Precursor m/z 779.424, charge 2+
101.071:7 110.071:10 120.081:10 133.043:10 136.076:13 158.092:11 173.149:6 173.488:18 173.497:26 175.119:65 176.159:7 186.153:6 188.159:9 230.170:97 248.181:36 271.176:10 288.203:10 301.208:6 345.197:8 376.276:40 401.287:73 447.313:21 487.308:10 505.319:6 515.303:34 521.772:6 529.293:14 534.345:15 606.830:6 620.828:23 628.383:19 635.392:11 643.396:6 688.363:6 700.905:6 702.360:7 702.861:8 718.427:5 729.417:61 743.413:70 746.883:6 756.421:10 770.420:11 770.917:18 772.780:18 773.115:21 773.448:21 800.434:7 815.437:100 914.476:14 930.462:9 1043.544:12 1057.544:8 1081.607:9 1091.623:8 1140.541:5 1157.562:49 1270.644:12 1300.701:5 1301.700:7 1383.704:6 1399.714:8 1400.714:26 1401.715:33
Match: (tmt)-GK(succ)LDGNQDLIR (prob. 90%)
Mods: a TMT 6/10/11-plex tag on the N-terminus and succinylation on K2
Molecular formula: C63[13C]4H113N18[15N]O23
Theoretical neutral mass: 1556.8361 Da
Intensity explained: 53%
Stretches of unproven order: G1-K2
Ions assigned:
101.071 7 Imm-Q
110.071 10 none
120.081 10 none
133.043 10 none
136.076 13 none
158.092 11 y1-NH3+
173.149 6 none
173.488 18 none
173.497 26 none
175.119 65 y1+
176.159 7 none
186.153 6 none
188.159 9 none
230.170 97 tag ion
248.181 36 none
271.176 10 y2-NH3+
288.203 10 y2+
301.208 6 none
345.197 8 none
376.276 40 none
401.287 73 y3+
447.313 21 none
487.308 10 a2+
505.319 6 none
515.303 34 b2+
521.772 6 b7++
529.293 14 none
534.345 15 none
606.830 6 none
620.828 23 none
628.383 19 b3+
635.392 11 none
643.396 6 none
688.363 6 none
700.905 6 none
702.360 7 none
702.861 8 none
718.427 5 none
729.417 61 none
743.413 70 b4+
746.883 6 none
756.421 10 none
770.420 11 parent-H2O++
770.917 18 parent-NH3++
772.780 18 none
773.115 21 none
773.448 21 none
800.434 7 b5+
815.437 100 y7+
914.476 14 b6+
930.462 9 y8+
1043.544 12 y9+
1057.544 8 none
1081.607 9 none
1091.623 8 none
1140.541 5 b8-NH3+
1157.562 49 b8+
1270.644 12 b9+
1300.701 5 none
1301.700 7 none
1383.704 6 none
1399.714 8 none
1400.714 26 none
1401.715 33 none

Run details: Sampled organism(s): Sus scrofa domesticus. Proteolytic enzyme: trypsin. The peptide ions were fragmented by HCD; the mass spectrometer was Orbitrap Fusion.